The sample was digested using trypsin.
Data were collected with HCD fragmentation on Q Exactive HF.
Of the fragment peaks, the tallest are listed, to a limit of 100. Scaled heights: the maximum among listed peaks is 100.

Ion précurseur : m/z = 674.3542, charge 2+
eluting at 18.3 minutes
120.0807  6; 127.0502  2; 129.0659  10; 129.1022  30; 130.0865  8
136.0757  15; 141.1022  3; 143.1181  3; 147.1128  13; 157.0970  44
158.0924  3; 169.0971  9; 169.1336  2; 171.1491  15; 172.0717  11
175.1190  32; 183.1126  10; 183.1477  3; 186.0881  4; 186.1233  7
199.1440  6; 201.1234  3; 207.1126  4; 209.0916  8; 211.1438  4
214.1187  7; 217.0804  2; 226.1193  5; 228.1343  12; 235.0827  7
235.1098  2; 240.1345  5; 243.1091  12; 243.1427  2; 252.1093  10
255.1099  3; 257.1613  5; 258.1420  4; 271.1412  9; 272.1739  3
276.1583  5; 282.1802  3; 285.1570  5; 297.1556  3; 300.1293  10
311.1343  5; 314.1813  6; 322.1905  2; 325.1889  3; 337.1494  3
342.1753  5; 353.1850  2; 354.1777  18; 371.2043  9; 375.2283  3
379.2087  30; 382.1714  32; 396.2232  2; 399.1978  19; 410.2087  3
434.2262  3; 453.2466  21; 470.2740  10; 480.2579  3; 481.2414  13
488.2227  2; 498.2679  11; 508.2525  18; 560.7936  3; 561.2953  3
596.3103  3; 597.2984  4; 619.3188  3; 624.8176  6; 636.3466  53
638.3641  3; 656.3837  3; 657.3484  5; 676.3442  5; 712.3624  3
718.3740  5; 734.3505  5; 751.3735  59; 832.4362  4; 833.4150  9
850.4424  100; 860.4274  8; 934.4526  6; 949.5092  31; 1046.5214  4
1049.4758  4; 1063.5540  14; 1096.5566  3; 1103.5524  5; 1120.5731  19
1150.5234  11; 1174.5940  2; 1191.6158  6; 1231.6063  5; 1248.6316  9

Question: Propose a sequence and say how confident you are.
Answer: VGAGNVVDKEGFR - 99%

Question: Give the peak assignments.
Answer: 175.1190 y1, 322.1905 y2, 379.2087 y3, 508.2525 y4, 636.3466 y5, 751.3735 y6, 850.4424 y7, 949.5092 y8, 1063.5540 y9, 1120.5731 y10, 560.7936 y10^2, 1191.6158 y11, 596.3103 y11^2, 1248.6316 y12, 624.8176 y12^2, 157.0970 b2, 228.1343 b3, 285.1570 b4, 399.1978 b5, 498.2679 b6, 712.3624 b8, 158.0924 y1-17, 619.3188 y5-17, 734.3505 y6-17, 832.4362 y7-18, 833.4150 y7-17, 1046.5214 y9-17, 1103.5524 y10-17, 1174.5940 y11-17, 1231.6063 y12-17, 382.1714 b5-17, 480.2579 b6-18, 481.2414 b6-17, 129.1022 a2, 257.1613 a4, 371.2043 a5, 470.2740 a6, 129.0659 int(GA), 171.1491 int(VV-28), 172.0717 int(GN), 186.0881 int(GAG), 186.1233 int(NV-28), 199.1440 int(VV), 214.1187 int(NV), 243.1091 int(AGN), 271.1412 int(GNV), 300.1293 int(GAGN), 342.1753 int(AGNV), 120.0807 Imm-F, 561.2953 y10^2 13C